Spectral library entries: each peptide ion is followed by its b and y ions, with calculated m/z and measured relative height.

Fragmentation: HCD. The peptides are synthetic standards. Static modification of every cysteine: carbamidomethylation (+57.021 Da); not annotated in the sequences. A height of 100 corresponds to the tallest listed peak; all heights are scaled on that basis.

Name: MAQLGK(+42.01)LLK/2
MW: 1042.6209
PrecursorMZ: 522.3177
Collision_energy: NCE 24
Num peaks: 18
147.11 19 y1
203.08 46 b2
260.20 12 y2
300.71 1 y5++
331.14 62 b3
373.28 11 y3
421.28 55 y7++
444.23 20 b4
456.80 21 y8++
501.25 2 b5
543.39 8 y4
600.41 100 y5
671.35 4 b6
713.49 87 y6
784.44 6 b7
841.55 74 y7
897.52 11 b8
912.59 46 y8

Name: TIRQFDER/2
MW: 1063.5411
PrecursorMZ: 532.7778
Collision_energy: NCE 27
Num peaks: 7
175.12 8 y1
215.14 2 b2
304.16 100 y2
371.24 2 b3
694.32 2 y5
761.39 91 b6
890.44 5 b7

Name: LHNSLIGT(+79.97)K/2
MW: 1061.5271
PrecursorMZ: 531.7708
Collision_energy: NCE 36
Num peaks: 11
147.11 19 y1
251.15 100 b2
365.19 10 b3
385.15 2 y3
452.23 17 b4
475.23 3 y8++
498.23 2 y4
565.31 23 b5
678.39 6 b6
735.41 3 b7
812.39 8 y7

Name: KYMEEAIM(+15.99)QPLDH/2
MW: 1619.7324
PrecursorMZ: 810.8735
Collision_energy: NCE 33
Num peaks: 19
156.08 100 y1
271.10 47 y2
292.17 11 b2
384.19 7 y3
423.21 9 b3
481.24 80 y4
552.25 5 b4
609.30 4 y5
681.29 6 b5
752.33 12 b6
756.33 11 y6
865.41 14 b7
869.42 8 y7
940.46 9 y8
1012.45 5 b8
1069.50 7 y9
1140.51 5 b9
1198.54 5 y10
1329.58 6 y11

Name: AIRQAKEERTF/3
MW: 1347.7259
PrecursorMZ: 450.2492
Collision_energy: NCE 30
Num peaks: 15
166.09 37 y1
185.13 7 b2
334.71 6 b6++
341.23 13 b3
399.24 25 b7++
405.21 14 y6++
423.24 13 y3
469.29 21 b4
540.33 58 b5
552.28 38 y4
582.81 28 y9++
639.35 17 y10++
668.42 13 b6
681.32 100 y5
809.42 12 y6

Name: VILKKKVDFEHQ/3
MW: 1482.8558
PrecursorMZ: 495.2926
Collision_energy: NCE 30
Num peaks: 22
147.08 32 y1
213.16 31 b2
284.14 14 y2
326.24 2 b3
355.77 6 b6++
405.30 4 b7++
413.18 3 y3
451.72 2 y7++
462.82 5 b8++
515.77 15 y8++
560.25 11 y4
579.82 26 y9++
582.43 1 b5
600.87 6 b10++
636.36 100 y10++
669.40 20 b11++
675.27 13 y5
692.90 23 y11++
710.53 2 b6
774.34 9 y6
902.44 8 y7
1030.53 7 y8

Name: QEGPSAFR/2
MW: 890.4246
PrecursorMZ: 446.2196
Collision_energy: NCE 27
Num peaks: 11
175.12 13 y1
258.11 14 b2
289.16 50 y5++
315.13 3 b3
317.67 30 y6++
322.19 39 y2
393.22 32 y3
480.26 46 y4
577.31 31 y5
634.33 100 y6
763.37 12 y7

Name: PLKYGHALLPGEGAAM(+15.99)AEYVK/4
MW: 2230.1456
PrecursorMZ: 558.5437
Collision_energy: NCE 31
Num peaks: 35
147.11 42 y1
211.14 16 b2
246.18 19 y2
339.24 4 b3
378.68 12 y6++
384.21 10 b7++
409.24 27 y3
414.20 27 y7++
426.24 6 b12+++
440.76 29 b8++
445.25 8 b13+++
449.72 6 y8++
497.30 83 b9++
502.30 9 b4
538.29 29 y4
545.82 8 b10++
565.30 4 b17+++
574.33 52 b11++
609.32 83 y5
619.79 5 y12++
638.86 14 b12++
667.37 100 b13++
676.33 4 y13++
696.38 21 b6
702.89 39 b14++
738.40 23 b15++
756.36 57 y6
767.42 35 b7
768.39 18 y15++
827.40 48 y7
847.44 5 b17++
880.50 17 b8
898.43 9 y8
955.46 12 y9
993.59 60 b9